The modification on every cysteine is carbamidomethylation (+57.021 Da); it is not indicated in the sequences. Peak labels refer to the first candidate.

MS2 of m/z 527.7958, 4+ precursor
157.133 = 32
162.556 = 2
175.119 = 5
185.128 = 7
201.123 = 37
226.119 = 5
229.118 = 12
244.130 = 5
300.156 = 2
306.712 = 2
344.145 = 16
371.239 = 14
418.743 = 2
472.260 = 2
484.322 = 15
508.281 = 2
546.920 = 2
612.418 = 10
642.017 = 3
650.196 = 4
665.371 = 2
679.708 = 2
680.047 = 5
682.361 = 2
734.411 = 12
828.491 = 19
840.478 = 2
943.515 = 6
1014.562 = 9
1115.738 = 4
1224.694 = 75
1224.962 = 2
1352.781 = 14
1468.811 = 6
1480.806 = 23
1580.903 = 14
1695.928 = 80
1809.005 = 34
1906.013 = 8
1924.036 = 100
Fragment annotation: y1 at 175.119; y3 at 371.239; y4 at 484.322; y5 at 612.418; y5++ at 306.712; y7 at 828.491; y8 at 943.515; y8++ at 472.260; y9 at 1014.562; y11 at 1224.694; y12 at 1352.781; y13++ at 734.411; y14 at 1580.903; y15 at 1695.928; y16 at 1809.005; y17 at 1924.036; y17+++ at 642.017; y18+++ at 679.708; b2 at 185.128; b3 at 300.156; y17-H2O at 1906.013; a2 at 157.133; int LD-CO at 201.123; int LD at 229.118; int DK at 244.130; int DID at 344.145
Likeliest peptide: ALDIDLDKPLADSEKLPVR (confidence 99%)
Calculated mass: 2107.1525 Da | Matched intensity: 90% | Bond coverage: 15 of 18 | Protein match: AP-3 complex subunit delta-1 (LOC113040020, A0A6P6J7W5) | Residues: 799-817 | Measured neutral mass: 2107.154 Da | Residues the ladder does not order: P9-L10, S13-E14, P17-V18

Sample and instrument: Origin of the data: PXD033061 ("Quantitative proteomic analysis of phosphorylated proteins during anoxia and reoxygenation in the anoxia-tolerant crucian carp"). Source organism: Carassius carassius. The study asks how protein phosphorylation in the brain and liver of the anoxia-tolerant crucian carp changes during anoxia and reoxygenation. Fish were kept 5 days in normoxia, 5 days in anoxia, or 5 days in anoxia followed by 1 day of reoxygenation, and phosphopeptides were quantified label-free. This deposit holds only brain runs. Sample details: material: brain; extract: phosphopeptides (TiO2 enrichment). Peptides were produced with trypsin as the protease. The peptides were measured on Q Exactive.